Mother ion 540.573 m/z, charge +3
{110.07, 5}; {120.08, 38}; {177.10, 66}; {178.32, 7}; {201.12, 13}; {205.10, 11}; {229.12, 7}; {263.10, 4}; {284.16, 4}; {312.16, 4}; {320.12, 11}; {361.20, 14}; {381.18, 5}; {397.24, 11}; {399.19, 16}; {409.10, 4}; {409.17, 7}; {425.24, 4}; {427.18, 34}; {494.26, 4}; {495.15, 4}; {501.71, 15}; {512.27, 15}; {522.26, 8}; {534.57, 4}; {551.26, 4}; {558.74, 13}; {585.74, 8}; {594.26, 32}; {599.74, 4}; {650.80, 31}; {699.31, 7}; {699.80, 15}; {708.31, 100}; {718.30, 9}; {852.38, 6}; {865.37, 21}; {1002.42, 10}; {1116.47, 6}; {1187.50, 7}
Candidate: GFDIANHFC[+125.0477]EWR
Est. probability: 99%
Lower-ranked matches: none close
Modifications: N-ethylmaleimide on C9
Calculated mass: 1618.6987 Da
Backbone bonds with an ion: 8 of 11
Order taken from the database: G1-F2, C9-E10, W11-R12
Explained peaks:
110.07	imm(H)
120.08	imm(F)
177.10	a2
201.12	internal-DI-CO
205.10	b2
229.12	internal-DI
263.10	internal-FD
320.12	b3
361.20	y2
501.71	y6++
534.57	precursor-H2O+++
558.74	y7++
585.74	y8-NH3++
594.26	y8++
650.80	y9++
699.31	y10-H2O++
699.80	y10-NH3++
708.31	y10++
718.30	y4
865.37	y5
1002.42	y6
1116.47	y7
1187.50	y8

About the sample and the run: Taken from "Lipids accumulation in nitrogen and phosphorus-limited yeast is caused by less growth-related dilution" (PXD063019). The study's record names Yarrowia lipolytica and Rhodotorula toruloides. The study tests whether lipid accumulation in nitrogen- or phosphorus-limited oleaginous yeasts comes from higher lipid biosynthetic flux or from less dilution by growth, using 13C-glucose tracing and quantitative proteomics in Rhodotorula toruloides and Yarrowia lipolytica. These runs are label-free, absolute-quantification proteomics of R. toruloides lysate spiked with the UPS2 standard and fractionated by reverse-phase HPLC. The protease used was trypsin. Fragmentation = HCD.